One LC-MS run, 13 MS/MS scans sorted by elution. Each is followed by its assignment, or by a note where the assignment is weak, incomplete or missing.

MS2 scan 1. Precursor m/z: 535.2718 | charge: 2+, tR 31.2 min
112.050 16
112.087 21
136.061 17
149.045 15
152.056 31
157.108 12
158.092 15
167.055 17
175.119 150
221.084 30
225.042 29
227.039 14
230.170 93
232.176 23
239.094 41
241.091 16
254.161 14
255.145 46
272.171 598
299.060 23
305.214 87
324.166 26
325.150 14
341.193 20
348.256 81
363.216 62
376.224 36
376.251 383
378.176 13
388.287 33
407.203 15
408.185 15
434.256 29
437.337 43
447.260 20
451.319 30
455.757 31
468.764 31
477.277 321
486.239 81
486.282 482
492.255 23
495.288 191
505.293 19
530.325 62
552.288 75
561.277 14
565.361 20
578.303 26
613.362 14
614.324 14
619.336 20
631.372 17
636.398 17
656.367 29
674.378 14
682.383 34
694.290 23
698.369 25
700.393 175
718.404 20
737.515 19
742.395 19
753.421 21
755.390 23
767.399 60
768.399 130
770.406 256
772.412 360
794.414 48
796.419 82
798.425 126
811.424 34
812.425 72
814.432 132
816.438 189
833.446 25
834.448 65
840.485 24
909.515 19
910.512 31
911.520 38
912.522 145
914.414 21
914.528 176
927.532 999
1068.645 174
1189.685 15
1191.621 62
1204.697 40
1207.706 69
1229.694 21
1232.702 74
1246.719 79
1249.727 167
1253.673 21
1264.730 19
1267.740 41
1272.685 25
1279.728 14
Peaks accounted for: y1 (175.119), y2 (272.171), y6 (694.290), b1 (376.251), b3 (530.325), b4 (631.372), y1-H2O (157.108), y1-NH3 (158.092), y2-H2O (254.161), y2-NH3 (255.145), y3-H3PO4 (341.193), b4-H2O (613.362), b5-H3PO4 (700.393), a1 (348.256), precursor-H3PO4²⁺ (486.282), imm R-NH3 (112.087), tag ion (305.214)
Likeliest peptide: [+304.2071]-APGTS[+79.9663]PR, 0.99
PTMs: a TMTpro tag on the N-terminus and phosphorylation on S5; Mass error: +0.1 ppm; Share of listed intensity explained: 28%

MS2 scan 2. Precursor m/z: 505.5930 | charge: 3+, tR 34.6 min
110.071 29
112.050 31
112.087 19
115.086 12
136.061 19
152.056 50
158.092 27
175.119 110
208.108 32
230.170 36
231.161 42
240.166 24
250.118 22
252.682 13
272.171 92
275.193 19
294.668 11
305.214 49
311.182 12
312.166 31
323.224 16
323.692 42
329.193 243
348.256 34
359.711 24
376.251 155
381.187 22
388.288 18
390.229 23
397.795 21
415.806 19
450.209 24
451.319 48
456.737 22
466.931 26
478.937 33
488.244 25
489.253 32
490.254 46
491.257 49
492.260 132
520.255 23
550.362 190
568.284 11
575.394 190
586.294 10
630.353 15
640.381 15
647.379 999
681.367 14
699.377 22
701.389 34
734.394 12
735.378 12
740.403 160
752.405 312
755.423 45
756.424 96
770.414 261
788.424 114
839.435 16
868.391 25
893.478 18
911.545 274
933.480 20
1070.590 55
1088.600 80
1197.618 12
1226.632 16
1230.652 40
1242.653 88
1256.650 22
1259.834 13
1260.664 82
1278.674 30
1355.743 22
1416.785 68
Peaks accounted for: y1 (175.119), y3 (329.193), y8 (868.391), b1²⁺ (231.161), b3 (647.379), b4²⁺ (359.711), y1-NH3 (158.092), y3-H2O (311.182), y3-NH3 (312.166), y6-H3PO4 (586.294), y7-H3PO4 (699.377), y8-H3PO4 (770.414), b3-NH3 (630.353), b4-NH3 (701.389), b8-H3PO4 (1088.600), imm R-NH3 (112.087), tag ion (305.214)
Likeliest peptide: [+304.2071]-RADALTSS[+79.9663]PGR, 0.85; or [+304.2071]-RADALTS[+79.9663]SPGR, 0.05; or [+304.2071]-RADALT[+79.9663]SSPGR, 0.05
Too few site-determining ions to place the modification firmly.
PTMs: a TMTpro tag on the N-terminus and phosphorylation on S8; Mass error: -0.2 ppm; Share of listed intensity explained: 39%

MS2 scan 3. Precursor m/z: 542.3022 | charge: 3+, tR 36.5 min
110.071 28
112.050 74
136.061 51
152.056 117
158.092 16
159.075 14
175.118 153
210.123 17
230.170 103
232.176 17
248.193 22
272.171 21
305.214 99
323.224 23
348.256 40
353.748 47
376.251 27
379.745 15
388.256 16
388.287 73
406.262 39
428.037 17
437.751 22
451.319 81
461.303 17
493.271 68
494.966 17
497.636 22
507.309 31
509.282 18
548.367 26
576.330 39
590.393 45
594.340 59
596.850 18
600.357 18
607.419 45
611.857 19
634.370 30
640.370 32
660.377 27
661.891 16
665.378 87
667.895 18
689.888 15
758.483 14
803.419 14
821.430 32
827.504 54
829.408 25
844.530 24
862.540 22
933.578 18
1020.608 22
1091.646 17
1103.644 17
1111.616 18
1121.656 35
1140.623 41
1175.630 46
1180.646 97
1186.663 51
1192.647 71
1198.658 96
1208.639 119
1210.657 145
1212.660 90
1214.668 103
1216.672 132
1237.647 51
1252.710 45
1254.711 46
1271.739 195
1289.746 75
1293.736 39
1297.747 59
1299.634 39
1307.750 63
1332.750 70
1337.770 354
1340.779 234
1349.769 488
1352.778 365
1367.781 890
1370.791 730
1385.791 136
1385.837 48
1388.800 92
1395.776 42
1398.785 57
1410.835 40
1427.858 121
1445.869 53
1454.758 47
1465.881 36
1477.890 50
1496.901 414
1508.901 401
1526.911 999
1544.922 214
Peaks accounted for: y1 (175.118), y2 (607.419), y3²⁺ (353.748), b1 (406.262), b2 (507.309), b3 (594.340), b4 (665.378), y1-NH3 (158.092), y2-NH3 (590.393), y4-H3PO4²⁺ (388.256), y5-H3PO4 (862.540), y6-H3PO4 (933.578), y7-H3PO4 (1020.608), y8-H3PO4 (1121.656), b3-H2O (576.330), b6-H3PO4 (821.430), tag ion (305.214)
Likeliest peptide: [+304.2071]-TTSASS[+79.9663]VK[+304.2071]R, 0.45; or [+304.2071]-TTSAS[+79.9663]SVK[+304.2071]R, 0.40
Too few site-determining ions to place the modification firmly.

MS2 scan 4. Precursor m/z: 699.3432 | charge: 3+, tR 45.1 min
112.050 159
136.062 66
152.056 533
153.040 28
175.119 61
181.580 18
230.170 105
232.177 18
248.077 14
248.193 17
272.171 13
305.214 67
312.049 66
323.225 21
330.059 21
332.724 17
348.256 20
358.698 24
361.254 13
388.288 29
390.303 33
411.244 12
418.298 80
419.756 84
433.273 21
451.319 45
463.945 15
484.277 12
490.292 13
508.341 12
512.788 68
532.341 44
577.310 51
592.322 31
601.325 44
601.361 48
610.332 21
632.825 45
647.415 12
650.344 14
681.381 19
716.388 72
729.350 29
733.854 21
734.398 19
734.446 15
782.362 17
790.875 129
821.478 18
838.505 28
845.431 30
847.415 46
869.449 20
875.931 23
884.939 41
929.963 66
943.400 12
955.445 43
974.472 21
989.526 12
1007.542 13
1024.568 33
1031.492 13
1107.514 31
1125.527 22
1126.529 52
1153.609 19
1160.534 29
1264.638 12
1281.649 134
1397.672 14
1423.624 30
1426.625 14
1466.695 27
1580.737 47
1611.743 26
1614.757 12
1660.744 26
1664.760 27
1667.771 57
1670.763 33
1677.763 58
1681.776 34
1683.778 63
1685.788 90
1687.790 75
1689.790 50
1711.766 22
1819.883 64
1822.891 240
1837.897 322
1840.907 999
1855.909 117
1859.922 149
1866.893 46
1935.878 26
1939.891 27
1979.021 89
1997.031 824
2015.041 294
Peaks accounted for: y1 (175.119), y3²⁺ (332.724), y5 (838.505), y5²⁺ (419.756), y6²⁺ (484.277), y7 (1024.568), y7²⁺ (512.788), y8 (1153.609), y8²⁺ (577.310), y10 (1397.672), b1 (418.298), b2 (532.341), b5 (943.400), y3-NH3 (647.415), y4-NH3 (734.446), y5-NH3 (821.478), y5-NH3²⁺ (411.244), y7-NH3 (1007.542), y9-H2O (1264.638), y9-H2O²⁺ (632.825), y11-H3PO4 (1466.695), y11-H3PO4²⁺ (733.854), y12-H3PO4 (1580.737), y12-H3PO4²⁺ (790.875), b3-H3PO4 (601.361), b4-H3PO4 (716.388), b5-H3PO4 (845.431), b6-H3PO4 (974.472), b7-H3PO4 (1031.492), b8-H3PO4 (1160.534), a1 (390.303), tag ion (305.214)
Likeliest peptide: [+304.2071]-LNS[+79.9663]DEEGESSGK[+304.2071]R, 0.99
PTMs: a TMTpro tag on the N-terminus, phosphorylation on S3 and a TMTpro tag on K12; Mass error: -0.1 ppm; Share of listed intensity explained: 17%

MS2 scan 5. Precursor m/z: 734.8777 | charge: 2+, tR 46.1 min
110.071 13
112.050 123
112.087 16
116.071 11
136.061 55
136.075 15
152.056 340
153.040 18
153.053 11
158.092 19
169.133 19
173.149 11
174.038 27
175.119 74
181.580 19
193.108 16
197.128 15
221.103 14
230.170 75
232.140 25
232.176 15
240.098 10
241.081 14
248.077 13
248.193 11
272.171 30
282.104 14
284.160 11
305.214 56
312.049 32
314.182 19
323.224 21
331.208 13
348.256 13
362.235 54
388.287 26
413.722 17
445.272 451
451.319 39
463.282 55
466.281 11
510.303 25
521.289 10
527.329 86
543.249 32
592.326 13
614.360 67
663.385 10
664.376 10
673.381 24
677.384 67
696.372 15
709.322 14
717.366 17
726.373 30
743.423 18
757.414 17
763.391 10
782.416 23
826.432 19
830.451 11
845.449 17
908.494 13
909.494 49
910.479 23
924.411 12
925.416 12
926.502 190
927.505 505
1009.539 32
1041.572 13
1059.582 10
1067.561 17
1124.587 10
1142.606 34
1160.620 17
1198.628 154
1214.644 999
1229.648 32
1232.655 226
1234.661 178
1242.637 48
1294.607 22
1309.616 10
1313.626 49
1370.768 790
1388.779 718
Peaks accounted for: y1 (175.119), y2 (232.140), y3 (331.208), y5 (527.329), y6 (614.360), y9 (926.502), b1 (362.235), b2 (543.249), y1-NH3 (158.092), y3-NH3 (314.182), y5-NH3 (510.303), y9-H2O (908.494), y10-H3PO4 (1009.539), b2-H3PO4 (445.272), b4-H2O (709.322), b5-H3PO4 (757.414), b6-H2O (924.411), imm R-NH3 (112.087), tag ion (305.214), b6-H2O 13C (925.416)
Likeliest peptide: [+304.2071]-GT[+79.9663]PSQSPVVGR, 0.99
PTMs: a TMTpro tag on the N-terminus and phosphorylation on T2; Mass error: +0.1 ppm; Share of listed intensity explained: 19%

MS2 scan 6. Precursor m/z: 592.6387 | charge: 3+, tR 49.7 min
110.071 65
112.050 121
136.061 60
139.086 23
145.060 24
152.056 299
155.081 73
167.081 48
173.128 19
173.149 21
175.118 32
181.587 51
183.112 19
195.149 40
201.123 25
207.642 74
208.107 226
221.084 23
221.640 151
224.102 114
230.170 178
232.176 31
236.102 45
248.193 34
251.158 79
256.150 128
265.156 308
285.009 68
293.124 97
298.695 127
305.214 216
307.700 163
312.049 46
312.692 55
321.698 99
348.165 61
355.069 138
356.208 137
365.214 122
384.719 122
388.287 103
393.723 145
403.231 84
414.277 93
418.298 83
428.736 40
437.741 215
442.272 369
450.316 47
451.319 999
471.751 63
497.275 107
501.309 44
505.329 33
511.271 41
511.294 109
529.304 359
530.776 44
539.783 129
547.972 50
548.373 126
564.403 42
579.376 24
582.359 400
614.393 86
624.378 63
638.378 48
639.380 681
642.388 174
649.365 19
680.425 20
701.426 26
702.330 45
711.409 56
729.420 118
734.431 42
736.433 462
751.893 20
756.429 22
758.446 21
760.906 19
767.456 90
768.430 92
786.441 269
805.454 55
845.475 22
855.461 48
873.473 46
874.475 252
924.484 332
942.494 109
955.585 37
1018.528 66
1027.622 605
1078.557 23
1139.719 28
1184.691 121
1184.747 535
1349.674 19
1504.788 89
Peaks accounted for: y1 (451.319), y2 (582.359), y3 (639.380), y4 (736.433), b1 (442.272), b1²⁺ (221.640), b2 (529.304), b2²⁺ (265.156), b3 (642.388), b3²⁺ (321.698), b4 (729.420), b4²⁺ (365.214), b5 (786.441), b5²⁺ (393.723), b6 (873.473), y5-H3PO4 (805.454), y5-H3PO4²⁺ (403.231), b2-H2O (511.294), b2-H2O²⁺ (256.150), b3-H2O (624.378), b3-H2O²⁺ (312.692), b4-H2O (711.409), b4-H2O²⁺ (356.208), b5-H2O (768.430), b5-H2O²⁺ (384.719), b6-H2O (855.461), b7-H3PO4 (942.494), b7-H3PO4²⁺ (471.751), a1 (414.277), a2 (501.309), a3 (614.393), a4 (701.426), a5 (758.446), a6 (845.475), internal SG (145.060), internal PG (155.081), internal SL-CO (173.128), internal SL-H2O (183.112), internal SL (201.123), imm H (110.071), tag ion (305.214)
Likeliest peptide: [+304.2071]-HSLSGSS[+79.9663]PGMK[+304.2071], 0.99
PTMs: a TMTpro tag on the N-terminus, phosphorylation on S7 and a TMTpro tag on K11; Mass error: +0.5 ppm; Share of listed intensity explained: 53%

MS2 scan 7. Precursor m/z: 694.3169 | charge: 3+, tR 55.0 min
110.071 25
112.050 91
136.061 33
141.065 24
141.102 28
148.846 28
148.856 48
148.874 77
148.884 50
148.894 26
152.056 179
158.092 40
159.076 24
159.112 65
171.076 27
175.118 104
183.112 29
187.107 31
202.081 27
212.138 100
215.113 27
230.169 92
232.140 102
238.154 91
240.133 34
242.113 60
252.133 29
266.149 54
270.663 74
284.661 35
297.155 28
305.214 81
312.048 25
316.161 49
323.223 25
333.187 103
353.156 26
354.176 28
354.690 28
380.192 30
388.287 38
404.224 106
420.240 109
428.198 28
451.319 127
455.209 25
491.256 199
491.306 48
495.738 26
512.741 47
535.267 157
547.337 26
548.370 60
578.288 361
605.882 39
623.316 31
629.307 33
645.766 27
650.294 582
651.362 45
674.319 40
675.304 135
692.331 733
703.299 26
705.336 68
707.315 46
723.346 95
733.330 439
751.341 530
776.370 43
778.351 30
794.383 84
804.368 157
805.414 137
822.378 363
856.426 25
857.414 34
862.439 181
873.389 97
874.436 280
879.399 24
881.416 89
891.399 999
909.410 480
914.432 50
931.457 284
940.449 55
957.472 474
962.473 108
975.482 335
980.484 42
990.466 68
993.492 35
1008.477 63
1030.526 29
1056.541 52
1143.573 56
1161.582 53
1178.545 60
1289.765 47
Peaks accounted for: y1 (175.118), y2 (232.140), y3 (333.187), y4 (404.224), y5 (491.256), y6 (578.288), y7 (692.331), y8 (805.414), b1 (420.240), b2 (535.267), b3 (650.294), b4 (751.341), b5 (822.378), b6 (909.410), b7 (1008.477), y1-NH3 (158.092), y2-NH3 (215.113), y3-NH3 (316.161), y7-H2O (674.319), y7-NH3 (675.304), y9-H3PO4 (874.436), y10-H3PO4 (975.482), y12-H3PO4 (1161.582), y14-H2O²⁺ (707.315), b4-H2O (733.330), b5-H2O (804.368), b6-H2O (891.399), b7-H2O (990.466), b9-H3PO4 (1178.545), a4 (723.346), a5 (794.383), a6 (881.416), a7 (980.484), internal AS-H2O (141.065), internal AS (159.076), internal SV-CO (159.112), internal SV (187.107), internal NS (202.081), tag ion (305.214)
Likeliest peptide: [+304.2071]-DDDTASVTS[+79.9663]LNSSATGR, 0.95
PTMs: a TMTpro tag on the N-terminus and phosphorylation on S9; Mass error: +0.3 ppm; Share of listed intensity explained: 67%

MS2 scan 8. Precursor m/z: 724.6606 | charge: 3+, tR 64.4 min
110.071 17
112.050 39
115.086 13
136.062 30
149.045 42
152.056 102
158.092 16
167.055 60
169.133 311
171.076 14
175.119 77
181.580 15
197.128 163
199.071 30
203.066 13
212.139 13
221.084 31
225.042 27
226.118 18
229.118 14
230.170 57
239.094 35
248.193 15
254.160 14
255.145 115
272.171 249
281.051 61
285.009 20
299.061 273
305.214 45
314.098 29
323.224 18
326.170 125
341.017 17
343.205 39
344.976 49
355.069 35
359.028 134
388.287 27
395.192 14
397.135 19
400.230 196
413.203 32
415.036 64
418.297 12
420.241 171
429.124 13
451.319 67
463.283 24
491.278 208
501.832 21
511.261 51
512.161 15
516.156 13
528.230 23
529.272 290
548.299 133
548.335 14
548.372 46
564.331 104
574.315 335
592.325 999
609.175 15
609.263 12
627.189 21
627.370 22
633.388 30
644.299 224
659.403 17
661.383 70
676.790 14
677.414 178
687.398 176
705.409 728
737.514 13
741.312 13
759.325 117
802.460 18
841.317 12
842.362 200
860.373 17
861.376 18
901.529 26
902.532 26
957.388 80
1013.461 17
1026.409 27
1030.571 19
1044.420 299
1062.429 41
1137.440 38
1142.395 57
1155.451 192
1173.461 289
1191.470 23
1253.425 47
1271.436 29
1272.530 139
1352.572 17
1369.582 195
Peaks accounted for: y1 (175.119), y2 (272.171), y3 (343.205), y4 (400.230), y5 (529.272), y6 (644.299), y7 (759.325), y10 (1142.395), y11 (1271.436), b1 (420.241), b2 (491.278), b3 (592.325), b4 (705.409), b5 (802.460), b6 (901.529), b7 (1030.571), y1-NH3 (158.092), y2-H2O (254.160), y2-NH3 (255.145), y5-H2O (511.261), y7-H2O (741.312), y8-H3PO4 (842.362), y9-H3PO4 (957.388), y10-H3PO4 (1044.420), y11-H3PO4 (1173.461), y11-H2O (1253.425), y12-H3PO4 (1272.530), y13-H3PO4 (1369.582), b3-H2O (574.315), b4-H2O (687.398), a2 (463.283), a3 (564.331), a4 (677.414), internal PV-CO (169.133), internal PV (197.128), internal SD (203.066), internal GAP (226.118), internal VE (229.118), internal PVE (326.170), internal PVES (413.203), internal PVESD (528.230), tag ion (305.214), b6 13C (902.532)
Likeliest peptide: [+304.2071]-DATIPVESDT[+79.9663]DDEGAPR, 0.85; or [+304.2071]-DATIPVES[+79.9663]DTDDEGAPR, 0.15
Too few site-determining ions to place the modification firmly.
PTMs: a TMTpro tag on the N-terminus and phosphorylation on T10; Mass error: +0.4 ppm; Share of listed intensity explained: 74%

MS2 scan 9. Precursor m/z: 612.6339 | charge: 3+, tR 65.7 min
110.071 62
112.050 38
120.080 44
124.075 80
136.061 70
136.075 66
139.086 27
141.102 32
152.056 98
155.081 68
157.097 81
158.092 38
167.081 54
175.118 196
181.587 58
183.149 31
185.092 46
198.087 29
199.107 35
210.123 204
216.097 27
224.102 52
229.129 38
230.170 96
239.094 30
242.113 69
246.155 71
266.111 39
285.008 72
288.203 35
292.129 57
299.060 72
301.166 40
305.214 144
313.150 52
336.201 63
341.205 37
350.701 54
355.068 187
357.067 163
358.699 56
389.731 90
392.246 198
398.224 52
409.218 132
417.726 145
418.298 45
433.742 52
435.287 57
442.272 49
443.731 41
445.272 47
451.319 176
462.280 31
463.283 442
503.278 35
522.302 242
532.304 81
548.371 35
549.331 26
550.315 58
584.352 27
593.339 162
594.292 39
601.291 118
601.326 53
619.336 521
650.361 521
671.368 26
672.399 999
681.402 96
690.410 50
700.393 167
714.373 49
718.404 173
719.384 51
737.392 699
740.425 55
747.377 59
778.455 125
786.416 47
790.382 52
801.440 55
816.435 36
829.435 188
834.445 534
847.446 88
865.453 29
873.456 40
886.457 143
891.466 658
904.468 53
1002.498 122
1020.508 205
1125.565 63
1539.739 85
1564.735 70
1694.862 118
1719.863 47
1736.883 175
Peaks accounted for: y1 (175.118), y2 (246.155), y3 (409.218), y4 (522.302), y5 (593.339), y6 (650.361), y7 (737.392), y8 (834.445), y8²⁺ (417.726), y9 (891.466), y10 (1020.508), b1 (392.246), b2 (463.283), b3 (550.315), y1-NH3 (158.092), y2-NH3 (229.129), y7-H2O (719.384), y8-H2O (816.435), y9-H2O (873.456), y10-H2O (1002.498), b2-H2O (445.272), b3-H2O (532.304), b4-H3PO4 (619.336), b5-H3PO4 (718.404), b6-H3PO4 (847.446), b7-H3PO4 (904.468), a2 (435.287), internal GP (155.081), internal PS-CO (157.097), internal PS-H2O (167.081), internal PS (185.092), internal SGA-H2O (198.087), internal SGA (216.097), internal GPS-H2O (224.102), internal GPS (242.113), internal PSGA (313.150), imm Y (136.075), tag ion (305.214)
Likeliest peptide: [+304.2071]-SASS[+79.9663]VEGPSGALYAR, 0.98
PTMs: a TMTpro tag on the N-terminus and phosphorylation on S4; Mass error: +0.6 ppm; Share of listed intensity explained: 54%

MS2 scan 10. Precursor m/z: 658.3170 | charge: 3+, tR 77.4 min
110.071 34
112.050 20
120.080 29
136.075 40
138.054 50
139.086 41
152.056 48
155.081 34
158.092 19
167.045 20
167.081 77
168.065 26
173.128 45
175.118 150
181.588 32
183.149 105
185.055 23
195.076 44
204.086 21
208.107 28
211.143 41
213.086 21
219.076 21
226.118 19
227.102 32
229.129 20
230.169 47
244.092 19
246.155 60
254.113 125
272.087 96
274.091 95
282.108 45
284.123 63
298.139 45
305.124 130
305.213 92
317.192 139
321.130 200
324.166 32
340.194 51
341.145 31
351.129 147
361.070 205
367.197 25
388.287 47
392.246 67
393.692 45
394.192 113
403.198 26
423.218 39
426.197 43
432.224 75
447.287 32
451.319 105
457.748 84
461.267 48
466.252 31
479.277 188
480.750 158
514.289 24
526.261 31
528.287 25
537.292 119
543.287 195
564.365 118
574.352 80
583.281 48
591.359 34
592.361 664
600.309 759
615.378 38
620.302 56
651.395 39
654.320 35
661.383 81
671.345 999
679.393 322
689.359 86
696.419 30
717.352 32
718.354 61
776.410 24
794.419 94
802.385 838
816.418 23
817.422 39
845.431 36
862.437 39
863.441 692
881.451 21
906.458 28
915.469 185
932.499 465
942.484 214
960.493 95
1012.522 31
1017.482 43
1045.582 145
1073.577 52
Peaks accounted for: y1 (175.118), y2 (246.155), y3 (317.192), y5 (543.287), y6 (600.309), y7 (671.345), y8 (802.385), y9 (915.469), y10 (1012.522), b1 (392.246), b2 (479.277), b3 (592.361), b4 (679.393), b5 (794.419), y1-NH3 (158.092), y2-NH3 (229.129), y5-NH3 (526.261), y6-NH3 (583.281), y7-NH3 (654.320), b2-H2O (461.267), b3-H2O (574.352), b4-H2O (661.383), b5-H2O (776.410), b6-H3PO4 (863.441), b7-H3PO4 (960.493), b8-H3PO4 (1073.577), a3 (564.365), a4 (651.395), internal GP (155.081), internal PL-CO (183.149), internal PL (211.143), internal AGP (226.118), internal PE (227.102), internal GPE (284.123), internal PEA (298.139), tag ion (305.213)
Likeliest peptide: [+304.2071]-SSLSDS[+79.9663]PLMAGPEAAR, 0.99
PTMs: a TMTpro tag on the N-terminus and phosphorylation on S6; Mass error: -0.3 ppm; Share of listed intensity explained: 61%

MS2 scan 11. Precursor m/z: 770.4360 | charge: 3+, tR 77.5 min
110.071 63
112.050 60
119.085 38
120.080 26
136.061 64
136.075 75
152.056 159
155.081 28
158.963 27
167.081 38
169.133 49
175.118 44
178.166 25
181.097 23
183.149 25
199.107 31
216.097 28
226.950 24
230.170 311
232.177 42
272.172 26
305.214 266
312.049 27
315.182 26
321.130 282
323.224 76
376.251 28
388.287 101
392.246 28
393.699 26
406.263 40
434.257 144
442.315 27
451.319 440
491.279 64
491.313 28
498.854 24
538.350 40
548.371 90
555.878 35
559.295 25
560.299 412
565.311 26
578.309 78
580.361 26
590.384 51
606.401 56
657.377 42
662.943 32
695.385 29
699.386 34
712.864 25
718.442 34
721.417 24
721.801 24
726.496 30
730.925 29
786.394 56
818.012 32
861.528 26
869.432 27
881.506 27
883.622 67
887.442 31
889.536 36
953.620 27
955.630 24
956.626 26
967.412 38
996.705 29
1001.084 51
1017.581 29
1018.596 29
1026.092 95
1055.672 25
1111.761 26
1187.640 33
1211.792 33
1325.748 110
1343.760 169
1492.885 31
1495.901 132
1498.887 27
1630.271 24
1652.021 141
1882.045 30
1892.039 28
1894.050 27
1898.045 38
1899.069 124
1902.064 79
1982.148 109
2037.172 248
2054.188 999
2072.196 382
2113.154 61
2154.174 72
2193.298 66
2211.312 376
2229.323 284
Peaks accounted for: y1 (451.319), y2 (883.622), y2²⁺ (442.315), y3 (996.705), y3²⁺ (498.854), y4²⁺ (555.878), y5 (1211.792), y5²⁺ (606.401), y6²⁺ (662.943), y9 (1652.021), b1 (434.257), b2 (491.279), y11-H3PO4²⁺ (889.536), b3-H3PO4 (560.299), b5-H3PO4 (786.394), b6-H3PO4 (887.442), b6-H2O (967.412), a1 (406.263), tag ion (305.214)
Likeliest peptide: [+304.2071]-EGS[+79.9663]PETLTNLK[+304.2071]K[+304.2071], 0.98
PTMs: a TMTpro tag on the N-terminus, phosphorylation on S3, a TMTpro tag on K11 and a TMTpro tag on K12; Mass error: +0.0 ppm; Share of listed intensity explained: 24%

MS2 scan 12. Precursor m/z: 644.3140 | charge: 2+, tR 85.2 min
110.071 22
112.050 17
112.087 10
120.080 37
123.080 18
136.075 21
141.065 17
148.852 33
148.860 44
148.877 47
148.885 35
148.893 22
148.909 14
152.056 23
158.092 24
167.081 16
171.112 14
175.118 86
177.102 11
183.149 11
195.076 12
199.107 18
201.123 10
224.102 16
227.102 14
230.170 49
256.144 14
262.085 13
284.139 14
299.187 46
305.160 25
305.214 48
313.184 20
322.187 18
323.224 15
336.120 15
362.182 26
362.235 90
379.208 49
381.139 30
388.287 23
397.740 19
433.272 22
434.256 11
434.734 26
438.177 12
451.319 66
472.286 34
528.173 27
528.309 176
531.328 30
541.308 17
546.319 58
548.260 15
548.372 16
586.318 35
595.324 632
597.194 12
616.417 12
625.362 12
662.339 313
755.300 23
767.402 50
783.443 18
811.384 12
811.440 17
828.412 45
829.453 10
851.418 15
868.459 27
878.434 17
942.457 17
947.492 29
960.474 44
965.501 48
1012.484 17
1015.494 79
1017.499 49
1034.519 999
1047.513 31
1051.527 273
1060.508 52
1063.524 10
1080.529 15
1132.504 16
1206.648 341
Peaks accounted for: y1 (175.118), y2 (322.187), y3 (379.208), y5 (662.339), b1 (362.235), y1-NH3 (158.092), y2-NH3 (305.160), y3-NH3 (362.182), y4-NH3 (548.260), y7-H3PO4 (828.412), b3-H3PO4 (528.309), b4-H3PO4 (625.362), b5-H3PO4 (811.440), b6-H3PO4 (868.459), precursor-H3PO4²⁺ (595.324), imm R-NH3 (112.087), imm F (120.080), tag ion (305.214)
Likeliest peptide: [+304.2071]-GPS[+79.9663]PWGFR, 0.99
PTMs: a TMTpro tag on the N-terminus and phosphorylation on S3; Mass error: +0.1 ppm; Share of listed intensity explained: 34%

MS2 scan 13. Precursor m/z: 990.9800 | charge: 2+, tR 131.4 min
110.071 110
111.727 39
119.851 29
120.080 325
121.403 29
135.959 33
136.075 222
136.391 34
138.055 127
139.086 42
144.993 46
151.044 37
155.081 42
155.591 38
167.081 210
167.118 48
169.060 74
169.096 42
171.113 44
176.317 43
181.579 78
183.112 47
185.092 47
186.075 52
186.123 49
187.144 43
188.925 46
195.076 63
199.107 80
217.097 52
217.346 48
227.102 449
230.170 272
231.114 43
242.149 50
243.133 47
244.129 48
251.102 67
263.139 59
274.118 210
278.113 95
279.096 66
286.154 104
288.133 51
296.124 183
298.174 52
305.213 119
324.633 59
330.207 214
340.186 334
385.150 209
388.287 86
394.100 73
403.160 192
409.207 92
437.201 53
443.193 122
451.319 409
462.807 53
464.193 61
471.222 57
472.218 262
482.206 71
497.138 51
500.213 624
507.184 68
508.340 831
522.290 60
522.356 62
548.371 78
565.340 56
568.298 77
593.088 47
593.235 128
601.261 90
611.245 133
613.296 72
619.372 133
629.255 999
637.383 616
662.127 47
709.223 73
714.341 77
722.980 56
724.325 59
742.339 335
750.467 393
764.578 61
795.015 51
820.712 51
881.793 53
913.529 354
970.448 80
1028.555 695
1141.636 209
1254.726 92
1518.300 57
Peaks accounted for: y1 (451.319), y2 (508.340), y3 (637.383), y4 (750.467), y5 (913.529), y6 (1028.555), y7 (1141.636), y8 (1254.726), y3-H2O (619.372), b2-H2O (169.060), b4-H3PO4 (403.160), b5-H3PO4 (500.213), b6-H3PO4 (629.255), b6-H2O (709.223), b7-H3PO4 (742.339), b9-H3PO4 (970.448), internal PE-CO (199.107), internal PE (227.102), internal EL (243.133), internal DY-CO (251.102), internal DY (279.096), internal PEL (340.186), internal S[+79.9663]PE (394.100), internal S[+79.9663]PEL (507.184), internal PELID (568.298), imm F (120.080), imm Y (136.075), tag ion (305.213)
Likeliest peptide: [+42.0106]-SGFS[+79.9663]PELIDYLEGK[+304.2071], 0.95
PTMs: acetylation on the N-terminus, phosphorylation on S4 and a TMTpro tag on K14; Mass error: +0.0 ppm; Share of listed intensity explained: 60%

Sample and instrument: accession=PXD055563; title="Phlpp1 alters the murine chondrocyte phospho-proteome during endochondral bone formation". Taxon: Mus musculus. Sample details: material: chondrocytes; extract: phosphopeptide enriched (Fe-NTA); fraction: 01. The proteins had been digested by trypsin. Instrument: Orbitrap Fusion Lumos.